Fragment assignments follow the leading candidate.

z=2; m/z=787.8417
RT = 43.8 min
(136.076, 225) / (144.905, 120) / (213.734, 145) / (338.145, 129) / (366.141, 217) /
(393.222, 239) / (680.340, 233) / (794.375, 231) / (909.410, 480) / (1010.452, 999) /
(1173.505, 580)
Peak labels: {"136.076": "immonium Y", "393.222": "y3", "680.340": "y6", "794.375": "y7", "909.410": "y8", "1010.452": "y9", "1173.505": "y10"}
Leading candidate: ENGTYTDNSAEAFR
Assignment confidence: 90%
Modified residues: none; Calculated mass: 1573.6645 Da; Error: +2.8 ppm; Explained intensity: 83%; Bonds covered: 6 of 13; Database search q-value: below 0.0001; Order not shown by the fragments: E1-T4, S9-E11, A12-R14

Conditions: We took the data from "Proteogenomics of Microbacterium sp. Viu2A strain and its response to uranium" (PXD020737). Taxon: Microbacterium sp. Sample conditions: strain: Viu2A. Cleaved with trypsin. The peptides were measured on Q Exactive HF.